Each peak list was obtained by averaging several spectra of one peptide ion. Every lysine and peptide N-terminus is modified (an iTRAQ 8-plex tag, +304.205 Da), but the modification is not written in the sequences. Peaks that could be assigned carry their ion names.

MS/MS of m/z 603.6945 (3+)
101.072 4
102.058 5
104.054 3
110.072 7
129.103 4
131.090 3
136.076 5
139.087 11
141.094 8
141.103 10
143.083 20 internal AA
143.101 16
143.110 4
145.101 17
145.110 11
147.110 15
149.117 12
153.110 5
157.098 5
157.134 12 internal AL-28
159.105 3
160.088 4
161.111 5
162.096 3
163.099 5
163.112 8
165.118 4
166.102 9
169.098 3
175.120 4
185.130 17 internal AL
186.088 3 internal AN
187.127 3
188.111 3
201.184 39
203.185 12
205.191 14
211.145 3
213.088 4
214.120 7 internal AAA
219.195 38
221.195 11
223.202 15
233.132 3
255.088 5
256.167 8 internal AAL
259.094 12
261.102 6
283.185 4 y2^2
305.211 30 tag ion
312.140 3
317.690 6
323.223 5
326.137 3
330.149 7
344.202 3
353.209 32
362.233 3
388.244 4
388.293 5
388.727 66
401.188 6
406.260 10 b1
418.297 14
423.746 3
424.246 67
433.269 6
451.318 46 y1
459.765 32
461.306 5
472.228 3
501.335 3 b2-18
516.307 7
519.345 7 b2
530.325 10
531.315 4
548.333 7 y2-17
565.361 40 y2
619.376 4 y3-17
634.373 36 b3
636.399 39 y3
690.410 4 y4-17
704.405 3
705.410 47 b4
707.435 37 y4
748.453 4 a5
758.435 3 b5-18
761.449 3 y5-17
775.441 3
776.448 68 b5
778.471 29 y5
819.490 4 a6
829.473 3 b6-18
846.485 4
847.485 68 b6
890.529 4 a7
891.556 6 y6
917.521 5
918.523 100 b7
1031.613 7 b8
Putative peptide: TLDAAAALAAANK
Reliability: firm, 99%
Modified residues: only the fixed ones; Molecular formula: C65[13C]14H137N21[15N]2O24; Bond coverage: 12 of 12; Protein: Glycine--tRNA ligase beta subunit (glyS, P00961)

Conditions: The sample was sourced from Escherichia coli. Fragmentation was carried out by HCD.